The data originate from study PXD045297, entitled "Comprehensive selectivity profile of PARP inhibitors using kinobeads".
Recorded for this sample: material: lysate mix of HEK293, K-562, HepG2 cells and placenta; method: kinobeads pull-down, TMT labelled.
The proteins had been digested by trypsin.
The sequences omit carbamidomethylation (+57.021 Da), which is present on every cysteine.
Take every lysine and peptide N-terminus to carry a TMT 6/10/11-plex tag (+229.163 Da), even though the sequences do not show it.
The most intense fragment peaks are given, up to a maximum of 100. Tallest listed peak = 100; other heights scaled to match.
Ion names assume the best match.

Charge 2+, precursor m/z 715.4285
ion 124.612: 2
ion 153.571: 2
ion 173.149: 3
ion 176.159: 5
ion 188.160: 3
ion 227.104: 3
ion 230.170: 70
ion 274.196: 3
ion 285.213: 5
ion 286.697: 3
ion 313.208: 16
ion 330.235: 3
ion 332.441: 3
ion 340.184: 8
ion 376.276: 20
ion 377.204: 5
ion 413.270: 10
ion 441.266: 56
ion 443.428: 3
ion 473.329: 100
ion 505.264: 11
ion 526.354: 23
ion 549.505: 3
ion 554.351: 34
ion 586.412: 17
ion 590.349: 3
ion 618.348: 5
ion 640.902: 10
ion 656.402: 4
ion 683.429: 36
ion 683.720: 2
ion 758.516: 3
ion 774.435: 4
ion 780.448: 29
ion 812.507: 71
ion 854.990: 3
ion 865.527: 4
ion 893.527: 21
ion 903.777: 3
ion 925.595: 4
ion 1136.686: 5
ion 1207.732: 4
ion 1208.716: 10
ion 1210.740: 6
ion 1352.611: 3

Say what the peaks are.
376.276: y1 +K | 473.329: y2 +P | 586.412: y3 +L | 812.507: y5 +PE | 925.595: y6 +L | 377.204: b1 +M(ox) | 505.264: b2 +Q | 618.348: b3 +L | 441.266: b2-64 | 554.351: b3-64 | 780.448: b5-64 | 893.527: b6-64 | 590.349: a3 | 683.429: p-64(2+) | 340.184: internal LPE | 230.170: whole tag

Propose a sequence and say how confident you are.
M(ox)QLPELPK, probability 0.99